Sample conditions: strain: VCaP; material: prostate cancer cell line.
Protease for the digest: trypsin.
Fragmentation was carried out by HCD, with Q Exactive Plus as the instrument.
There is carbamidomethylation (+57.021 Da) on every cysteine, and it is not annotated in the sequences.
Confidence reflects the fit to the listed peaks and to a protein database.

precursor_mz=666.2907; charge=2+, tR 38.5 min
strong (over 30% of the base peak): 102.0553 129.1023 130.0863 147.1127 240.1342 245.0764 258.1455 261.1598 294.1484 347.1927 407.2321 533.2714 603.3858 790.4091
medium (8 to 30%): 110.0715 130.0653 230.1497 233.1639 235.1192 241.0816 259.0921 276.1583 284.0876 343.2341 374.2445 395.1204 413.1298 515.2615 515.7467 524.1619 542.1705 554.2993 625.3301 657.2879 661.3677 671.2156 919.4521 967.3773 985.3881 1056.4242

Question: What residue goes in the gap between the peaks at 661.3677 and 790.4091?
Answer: For a gap of 129.0414, the match is glutamate (E), with residue mass 129.0426.

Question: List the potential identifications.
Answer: [Gln->pyro-Glu]-QGDEEEKWAEK (very strong)

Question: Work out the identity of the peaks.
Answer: y1+ at 147.1127; y2+ at 276.1583; y3+ at 347.1927; y4+ at 533.2714; y5+ at 661.3677; y6+ at 790.4091; y7+ at 919.4521; b3+ at 284.0876; b4+ at 413.1298; b5+ at 542.1705; b6+ at 671.2156; b8+ at 985.3881; b9+ at 1056.4242; y1-H2O+ at 129.1023; y1-NH3+ at 130.0863; y2-H2O+ at 258.1455; y4-H2O+ at 515.2615; y8-H2O++ at 515.7467; b4-H2O+ at 395.1204; b5-H2O+ at 524.1619; b8-H2O+ at 967.3773; p-H2O++ at 657.2879; EE-H2O internal at 241.0816; DE internal at 245.0764; EE internal at 259.0921; imm(E) at 102.0553

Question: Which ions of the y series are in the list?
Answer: y1, y2, y3, y4, y5, y6 and y7.

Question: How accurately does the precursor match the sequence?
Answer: Calculated m/z 666.2911 implies an error of -0.7 ppm.